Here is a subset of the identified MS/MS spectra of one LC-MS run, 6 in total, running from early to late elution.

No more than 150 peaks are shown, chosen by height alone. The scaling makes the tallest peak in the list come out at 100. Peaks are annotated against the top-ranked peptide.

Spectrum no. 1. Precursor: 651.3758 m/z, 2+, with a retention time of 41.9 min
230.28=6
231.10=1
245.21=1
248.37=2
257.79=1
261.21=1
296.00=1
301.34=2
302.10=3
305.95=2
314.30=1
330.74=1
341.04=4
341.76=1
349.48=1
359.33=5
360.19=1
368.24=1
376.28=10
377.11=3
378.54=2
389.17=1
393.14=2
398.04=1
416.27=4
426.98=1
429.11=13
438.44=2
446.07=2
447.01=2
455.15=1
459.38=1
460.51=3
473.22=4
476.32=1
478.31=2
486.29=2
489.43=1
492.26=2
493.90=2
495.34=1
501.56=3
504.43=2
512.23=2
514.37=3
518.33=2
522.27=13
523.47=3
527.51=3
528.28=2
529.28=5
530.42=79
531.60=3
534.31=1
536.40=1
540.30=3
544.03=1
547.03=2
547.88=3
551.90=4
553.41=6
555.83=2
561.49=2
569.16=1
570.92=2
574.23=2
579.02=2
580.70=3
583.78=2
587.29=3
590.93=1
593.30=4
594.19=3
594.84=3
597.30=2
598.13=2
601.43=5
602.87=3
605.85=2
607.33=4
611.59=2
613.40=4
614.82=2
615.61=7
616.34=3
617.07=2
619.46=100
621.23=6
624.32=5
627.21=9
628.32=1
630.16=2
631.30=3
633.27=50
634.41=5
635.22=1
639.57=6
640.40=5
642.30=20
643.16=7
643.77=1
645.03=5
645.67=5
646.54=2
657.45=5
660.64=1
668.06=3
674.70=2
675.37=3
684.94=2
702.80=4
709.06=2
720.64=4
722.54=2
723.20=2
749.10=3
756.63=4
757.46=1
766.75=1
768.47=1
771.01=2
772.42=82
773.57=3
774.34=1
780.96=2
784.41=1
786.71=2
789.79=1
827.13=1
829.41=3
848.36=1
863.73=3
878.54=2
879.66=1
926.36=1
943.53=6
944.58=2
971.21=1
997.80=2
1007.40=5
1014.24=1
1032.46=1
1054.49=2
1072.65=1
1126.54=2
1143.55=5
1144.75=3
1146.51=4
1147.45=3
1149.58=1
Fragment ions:
376.28: y1 +K[TMT6plex]
473.22: y2 +P
530.42: y3 +G
943.53: y7
416.27: b2 +[TMT6plex]-EG
529.28: b3 +L
657.45: b4 +Q
772.42: b5 +D
829.41: b6 +G
627.21: y4-18
642.30: p-18(2+)
377.11: y1 M+1
531.60: y3 M+1
628.32: y4-18 M+1
944.58: y7 M+1
Proposed sequence: [TMT6plex]-EGLQDGPK[TMT6plex]
Reliability: 99%
Formula: C51[13C]8H98N12[15N]2O18; Intensity explained: 33%

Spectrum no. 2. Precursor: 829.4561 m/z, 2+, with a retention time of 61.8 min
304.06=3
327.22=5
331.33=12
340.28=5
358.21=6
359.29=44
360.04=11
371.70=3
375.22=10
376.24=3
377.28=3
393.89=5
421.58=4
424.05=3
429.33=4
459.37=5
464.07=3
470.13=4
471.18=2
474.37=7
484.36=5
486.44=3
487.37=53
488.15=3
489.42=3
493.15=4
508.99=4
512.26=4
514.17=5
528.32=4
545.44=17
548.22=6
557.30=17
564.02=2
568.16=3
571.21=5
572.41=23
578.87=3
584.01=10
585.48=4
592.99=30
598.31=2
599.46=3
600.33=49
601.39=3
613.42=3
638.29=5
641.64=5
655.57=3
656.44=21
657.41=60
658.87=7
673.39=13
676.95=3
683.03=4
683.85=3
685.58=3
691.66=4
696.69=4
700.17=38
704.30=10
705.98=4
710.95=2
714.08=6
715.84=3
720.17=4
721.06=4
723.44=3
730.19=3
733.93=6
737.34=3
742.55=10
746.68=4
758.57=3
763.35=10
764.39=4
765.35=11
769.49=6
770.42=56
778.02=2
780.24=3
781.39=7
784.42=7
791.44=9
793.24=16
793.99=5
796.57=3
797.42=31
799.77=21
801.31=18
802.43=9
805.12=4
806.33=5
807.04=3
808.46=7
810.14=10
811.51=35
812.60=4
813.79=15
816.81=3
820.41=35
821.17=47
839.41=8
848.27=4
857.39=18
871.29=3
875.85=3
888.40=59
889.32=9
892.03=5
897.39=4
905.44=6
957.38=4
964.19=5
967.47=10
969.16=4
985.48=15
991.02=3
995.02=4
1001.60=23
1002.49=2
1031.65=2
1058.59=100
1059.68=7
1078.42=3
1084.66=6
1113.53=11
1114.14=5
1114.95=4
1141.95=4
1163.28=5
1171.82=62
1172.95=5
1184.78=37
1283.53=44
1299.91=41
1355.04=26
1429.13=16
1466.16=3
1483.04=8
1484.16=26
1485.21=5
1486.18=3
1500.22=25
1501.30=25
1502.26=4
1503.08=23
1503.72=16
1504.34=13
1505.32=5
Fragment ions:
375.22: y3 +AER
474.37: y4 +V
545.44: y5 +A
673.39: y6 +Q
801.31: y7 +Q
888.40: y8 +S
1001.60: y9 +L
1058.59: y10 +G
1171.82: y11 +L
1299.91: y12 +Q
359.29: b1 +[TMT6plex]-E
487.37: b2 +Q
600.33: b3 +L
657.41: b4 +G
770.42: b5 +L
857.39: b6 +S
985.48: b7 +Q
1113.53: b8 +Q
1184.78: b9 +A
1355.04: b11 +VA
358.21: y3-17
528.32: y5-17
656.44: y6-17
784.42: y7-17
967.47: b7-18
331.33: a1
459.37: a2
572.41: a3
742.55: a5
820.41: p-18(2+)
376.24: y3 M+1
601.39: b3 M+1
802.43: y7 M+1
889.32: y8 M+1
1002.49: y9 M+1
1059.68: y10 M+1
1172.95: y11 M+1
Proposed sequence: [TMT6plex]-EQLGLSQQAVAER
Reliability: 99%
Formula: C67[13C]4H121N20[15N]O24; Intensity explained: 51%

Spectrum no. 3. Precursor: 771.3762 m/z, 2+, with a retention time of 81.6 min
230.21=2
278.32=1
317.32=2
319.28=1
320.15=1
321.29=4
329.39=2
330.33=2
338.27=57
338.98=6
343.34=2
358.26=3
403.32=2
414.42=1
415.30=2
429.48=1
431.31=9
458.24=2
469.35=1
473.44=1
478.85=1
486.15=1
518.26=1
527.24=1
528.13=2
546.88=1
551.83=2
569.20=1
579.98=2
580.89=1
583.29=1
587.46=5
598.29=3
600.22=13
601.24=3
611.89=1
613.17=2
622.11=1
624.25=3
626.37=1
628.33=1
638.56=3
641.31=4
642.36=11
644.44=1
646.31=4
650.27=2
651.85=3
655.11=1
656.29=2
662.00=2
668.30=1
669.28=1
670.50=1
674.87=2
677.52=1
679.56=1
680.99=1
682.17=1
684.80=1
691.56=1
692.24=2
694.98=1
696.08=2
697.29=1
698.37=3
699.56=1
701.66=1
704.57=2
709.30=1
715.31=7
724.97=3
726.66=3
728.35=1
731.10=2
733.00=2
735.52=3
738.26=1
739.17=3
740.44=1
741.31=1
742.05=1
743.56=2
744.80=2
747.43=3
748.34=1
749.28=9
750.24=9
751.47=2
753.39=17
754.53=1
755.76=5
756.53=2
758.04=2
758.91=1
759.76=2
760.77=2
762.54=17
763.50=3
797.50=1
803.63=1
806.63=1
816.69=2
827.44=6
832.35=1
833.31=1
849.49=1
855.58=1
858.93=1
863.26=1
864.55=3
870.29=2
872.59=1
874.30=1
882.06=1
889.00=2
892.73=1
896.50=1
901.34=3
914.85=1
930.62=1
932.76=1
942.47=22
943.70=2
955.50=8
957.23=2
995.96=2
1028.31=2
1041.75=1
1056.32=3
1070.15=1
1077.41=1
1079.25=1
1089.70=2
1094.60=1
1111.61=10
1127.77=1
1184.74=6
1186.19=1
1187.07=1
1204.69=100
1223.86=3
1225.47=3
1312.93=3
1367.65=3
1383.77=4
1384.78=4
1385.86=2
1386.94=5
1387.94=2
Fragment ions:
338.27: y2 +YR
600.22: y4 +FD
715.31: y5 +D
358.26: y5(2+)
901.34: y7 +GE
1111.61: y9 +PL
1225.47: y10 +N
317.32: b1 +[TMT6plex]-S
431.31: b2 +N
528.13: b3 +P
641.31: b4 +L
827.44: b6 +GE
942.47: b7 +D
1204.69: b9 +FD
1367.65: b10 +Y
624.25: b4-17
403.32: a2
762.54: p-18(2+)
601.24: y4 M+1
Proposed sequence: [TMT6plex]-SNPLGEDFDYR
Reliability: 99%
Formula: C65[13C]4H101N16[15N]O23; Intensity explained: 48%

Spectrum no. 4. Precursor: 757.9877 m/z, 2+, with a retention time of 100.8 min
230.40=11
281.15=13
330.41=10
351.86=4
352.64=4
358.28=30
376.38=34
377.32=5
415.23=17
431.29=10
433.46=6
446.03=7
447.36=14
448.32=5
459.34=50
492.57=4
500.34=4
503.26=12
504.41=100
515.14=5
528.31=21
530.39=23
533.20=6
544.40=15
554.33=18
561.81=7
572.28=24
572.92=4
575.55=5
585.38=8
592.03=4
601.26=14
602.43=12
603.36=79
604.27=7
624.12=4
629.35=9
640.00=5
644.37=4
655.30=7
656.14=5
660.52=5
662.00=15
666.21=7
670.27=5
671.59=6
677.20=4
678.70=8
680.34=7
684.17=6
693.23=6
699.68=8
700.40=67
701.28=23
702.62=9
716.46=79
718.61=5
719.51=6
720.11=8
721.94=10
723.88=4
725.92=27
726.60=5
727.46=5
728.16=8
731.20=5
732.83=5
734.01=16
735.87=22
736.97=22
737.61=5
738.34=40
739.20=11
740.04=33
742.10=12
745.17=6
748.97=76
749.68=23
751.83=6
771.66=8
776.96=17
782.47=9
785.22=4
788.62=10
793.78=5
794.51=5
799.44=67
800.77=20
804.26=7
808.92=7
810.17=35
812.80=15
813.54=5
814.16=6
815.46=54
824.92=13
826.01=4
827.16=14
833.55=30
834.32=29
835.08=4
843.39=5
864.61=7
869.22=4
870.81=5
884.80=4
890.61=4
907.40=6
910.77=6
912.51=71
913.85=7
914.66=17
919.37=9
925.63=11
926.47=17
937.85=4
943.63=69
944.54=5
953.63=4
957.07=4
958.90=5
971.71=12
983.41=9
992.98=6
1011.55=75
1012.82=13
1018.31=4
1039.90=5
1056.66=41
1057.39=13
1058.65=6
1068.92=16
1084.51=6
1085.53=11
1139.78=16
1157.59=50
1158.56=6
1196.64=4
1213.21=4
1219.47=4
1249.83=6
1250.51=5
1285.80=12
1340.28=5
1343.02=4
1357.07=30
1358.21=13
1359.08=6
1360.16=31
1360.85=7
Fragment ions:
376.38: y1 +K[TMT6plex]
447.36: y2 +A
504.41: y3 +G
603.36: y4 +V
716.46: y5 +I
815.46: y6 +V
943.63: y7 +Q
1056.66: y8 +I
1157.59: y9 +T
358.28: b1 +[TMT6plex]-Q
459.34: b2 +T
572.28: b3 +I
700.40: b4 +Q
799.44: b5 +V
912.51: b6 +I
1011.55: b7 +V
585.38: y4-18
926.47: y7-17
554.33: b3-18
782.47: b5-17
431.29: a2
544.40: a3
1139.78: b9 or y9-18
748.97: p-18(2+)
377.32: y1 M+1
448.32: y2 M+1
604.27: y4 M+1
701.28: b4 M+1
944.54: y7 M+1
1158.56: y9 M+1
Proposed sequence: [TMT6plex]-QTIQVIVGAK[TMT6plex]
Reliability: 99%
Formula: C63[13C]8H125N15[15N]2O18; Intensity explained: 49%

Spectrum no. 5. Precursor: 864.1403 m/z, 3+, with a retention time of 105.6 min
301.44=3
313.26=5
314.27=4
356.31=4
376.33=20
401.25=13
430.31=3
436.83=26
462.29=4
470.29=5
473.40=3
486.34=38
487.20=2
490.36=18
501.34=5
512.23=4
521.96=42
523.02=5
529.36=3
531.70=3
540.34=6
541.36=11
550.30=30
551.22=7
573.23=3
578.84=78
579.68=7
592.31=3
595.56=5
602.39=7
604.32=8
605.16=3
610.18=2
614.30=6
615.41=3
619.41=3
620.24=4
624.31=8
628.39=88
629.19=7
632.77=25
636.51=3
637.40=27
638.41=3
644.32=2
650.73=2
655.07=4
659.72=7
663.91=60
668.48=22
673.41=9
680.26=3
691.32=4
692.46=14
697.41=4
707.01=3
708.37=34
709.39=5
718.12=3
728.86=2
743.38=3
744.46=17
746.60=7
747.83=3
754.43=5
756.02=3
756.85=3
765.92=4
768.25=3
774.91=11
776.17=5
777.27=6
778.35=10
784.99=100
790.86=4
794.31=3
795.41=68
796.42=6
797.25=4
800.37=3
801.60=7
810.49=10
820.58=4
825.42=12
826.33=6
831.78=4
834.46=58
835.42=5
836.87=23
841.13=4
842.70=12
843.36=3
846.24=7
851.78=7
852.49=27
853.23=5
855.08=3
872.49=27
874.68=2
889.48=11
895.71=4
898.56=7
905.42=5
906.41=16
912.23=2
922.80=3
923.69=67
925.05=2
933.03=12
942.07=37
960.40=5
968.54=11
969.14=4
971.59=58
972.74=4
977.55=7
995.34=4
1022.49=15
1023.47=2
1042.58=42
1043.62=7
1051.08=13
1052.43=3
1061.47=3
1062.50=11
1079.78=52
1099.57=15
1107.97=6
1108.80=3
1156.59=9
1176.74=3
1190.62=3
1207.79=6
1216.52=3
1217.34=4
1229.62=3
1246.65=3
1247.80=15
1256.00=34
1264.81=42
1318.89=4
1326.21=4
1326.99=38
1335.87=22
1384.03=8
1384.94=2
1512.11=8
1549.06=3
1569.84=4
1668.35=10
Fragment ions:
376.33: y1 +K[TMT6plex]
490.36: y2 +N
637.40: y3 +M[Oxidation]
708.37: y4 +A
795.41: y5 +S
923.69: y6 +Q
1022.49: y7 +V
1079.78: y8 +G
1207.79: y9 +Q
1264.81: y10 +G
632.77: y10(2+)
1335.87: y11 +A
668.48: y11(2+)
774.91: y14(2+) +GGV
810.49: y15(2+) +A
430.31: b2 +[TMT6plex]-SL
501.34: b3 +A
602.39: b4 +T
673.41: b5 +A
744.46: b6 +A
401.25: b7(2+) +G
872.49: b8 +A
436.83: b8(2+)
971.59: b9 +V
486.34: b9(2+)
1042.58: b10 +A
521.96: b10(2+)
1156.59: b12 +GG
578.84: b12(2+)
1256.00: b13 +V
628.39: b13(2+)
1326.99: b14 +A
663.91: b14(2+)
1384.03: b15 +G
692.46: b15(2+)
784.99: b17(2+) +QG
834.46: b18(2+) +V
942.07: b20(2+) +QS
1051.08: b22(2+) +AM[Oxidation]
778.35: y5-17
906.41: y6-17
1062.50: y8-17
1247.80: y10-17
825.42: b18-18(2+)
889.48: b19-18(2+)
933.03: b20-18(2+)
968.54: b21-18(2+)
638.41: y3 M+1
709.39: y4 M+1
796.42: y5 M+1
972.74: b9 M+1
1023.47: y7 M+1
1043.62: b10 M+1
1384.94: b15 M+1
Proposed sequence: [TMT6plex]-SLATAAGAVAGGVAGQGVQSAM[Oxidation]NK[TMT6plex]
Reliability: 99%
Formula: C103[13C]8H190N30[15N]2O36S; Intensity explained: 74%

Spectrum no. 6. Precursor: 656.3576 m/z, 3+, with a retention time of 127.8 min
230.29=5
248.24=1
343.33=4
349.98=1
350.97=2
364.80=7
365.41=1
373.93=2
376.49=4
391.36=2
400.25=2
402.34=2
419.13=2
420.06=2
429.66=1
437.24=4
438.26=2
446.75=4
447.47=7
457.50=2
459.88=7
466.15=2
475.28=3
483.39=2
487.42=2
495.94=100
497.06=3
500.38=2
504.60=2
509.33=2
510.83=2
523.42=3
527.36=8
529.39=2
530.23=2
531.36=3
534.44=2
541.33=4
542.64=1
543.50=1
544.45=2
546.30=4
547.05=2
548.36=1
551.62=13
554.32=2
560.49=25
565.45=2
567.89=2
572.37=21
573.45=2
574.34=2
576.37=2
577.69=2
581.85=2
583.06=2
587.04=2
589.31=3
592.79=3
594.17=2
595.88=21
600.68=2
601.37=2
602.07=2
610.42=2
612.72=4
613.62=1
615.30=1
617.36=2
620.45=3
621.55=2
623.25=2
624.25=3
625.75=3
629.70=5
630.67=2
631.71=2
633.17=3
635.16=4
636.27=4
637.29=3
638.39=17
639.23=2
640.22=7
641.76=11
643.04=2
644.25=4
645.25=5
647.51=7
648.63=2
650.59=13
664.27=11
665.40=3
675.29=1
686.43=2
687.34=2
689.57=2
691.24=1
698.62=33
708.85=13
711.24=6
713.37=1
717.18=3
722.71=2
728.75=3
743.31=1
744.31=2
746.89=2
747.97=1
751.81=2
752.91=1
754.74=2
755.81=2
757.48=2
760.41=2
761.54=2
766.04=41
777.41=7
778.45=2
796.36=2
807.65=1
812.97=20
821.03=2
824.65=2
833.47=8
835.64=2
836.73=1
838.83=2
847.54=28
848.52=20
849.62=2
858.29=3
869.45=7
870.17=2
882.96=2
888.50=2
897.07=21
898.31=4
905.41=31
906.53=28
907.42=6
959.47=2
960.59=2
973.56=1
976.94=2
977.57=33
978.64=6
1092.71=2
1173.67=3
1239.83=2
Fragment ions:
437.24: y3 +YVR
664.27: y5 +IN
777.41: y6 +I
977.57: y8 +EA
620.45: y10(2+) +FD
698.62: y11(2+) +R
812.97: y14(2+) +GGD
343.33: b1 +[TMT6plex]-I
572.37: b4 +GGD
495.94: b7(2+) +RFD
560.49: b8(2+) +E
595.88: b9(2+) +A
708.85: b11(2+) +II
766.04: b12(2+) +N
897.07: b14(2+) +YV
551.62: b8-18(2+) or b8-17(2+)
847.54: b13(2+) or a6
650.59: p-18(3+)
573.45: b4 M+1
665.40: y5 M+1
778.45: y6 M+1
978.64: y8 M+1
Proposed sequence: [TMT6plex]-IGGDRFDEAIINYVR
Reliability: 99%
Formula: C85[13C]4H140N23[15N]O26; Intensity explained: 50%

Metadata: The peptides result from digestion with trypsin. How were the spectra acquired? On Orbitrap Fusion Lumos, using CID. Fragment masses are of low resolution, good to about 0.5 m/z.